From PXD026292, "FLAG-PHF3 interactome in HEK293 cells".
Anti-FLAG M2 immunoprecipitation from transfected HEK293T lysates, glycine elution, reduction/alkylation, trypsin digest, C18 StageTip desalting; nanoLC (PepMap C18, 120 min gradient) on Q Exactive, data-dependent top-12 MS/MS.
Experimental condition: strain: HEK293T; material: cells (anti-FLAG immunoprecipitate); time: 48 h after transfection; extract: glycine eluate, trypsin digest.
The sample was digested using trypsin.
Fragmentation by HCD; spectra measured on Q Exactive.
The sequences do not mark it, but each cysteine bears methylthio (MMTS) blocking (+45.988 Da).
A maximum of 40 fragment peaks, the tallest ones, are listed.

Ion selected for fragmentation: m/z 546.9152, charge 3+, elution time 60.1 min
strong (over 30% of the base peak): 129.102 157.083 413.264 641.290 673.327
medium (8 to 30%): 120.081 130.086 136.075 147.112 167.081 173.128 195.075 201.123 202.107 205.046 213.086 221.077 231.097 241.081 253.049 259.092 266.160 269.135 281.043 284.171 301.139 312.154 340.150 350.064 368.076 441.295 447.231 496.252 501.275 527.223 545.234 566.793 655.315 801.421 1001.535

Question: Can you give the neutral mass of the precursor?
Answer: That works out to 1637.724 Da: (m/z − 1.00728) × 3.

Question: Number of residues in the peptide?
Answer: The peptide has 13 residues.

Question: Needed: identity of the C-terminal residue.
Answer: Lysine (K)

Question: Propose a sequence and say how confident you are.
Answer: EEVCMSLKPEYHK
Match confidence: 99%

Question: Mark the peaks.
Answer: y1+ 147.112, y2+ 284.171, y3+ 447.231, y5+ 673.327, y6+ 801.421, y8+ 1001.535, y8++ 501.275, y9++ 566.793, y10++ 641.290, b2+ 259.092, y1-H2O+ 129.102, y1-NH3+ 130.086, y2-H2O+ 266.160, y5-H2O+ 655.315, b2-H2O+ 241.081, b3-H2O+ 340.150, a2+ 231.097, internal-SL-CO 173.128, internal-SL 201.123, internal-CM-CO 253.049, internal-CM 281.043, internal-CMS-H2O 350.064, internal-CMS 368.076, internal-PEYH 527.223, imm(Y) 136.075

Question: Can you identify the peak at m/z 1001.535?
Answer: The m/z 1001.535 peak is y8+, meaning the last 8 residues (SLKPEYHK), charge 1+.

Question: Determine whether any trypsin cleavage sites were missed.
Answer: No site was missed.

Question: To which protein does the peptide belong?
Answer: PHD finger protein 3 (PHF3, Q92576), residues 183 to 195.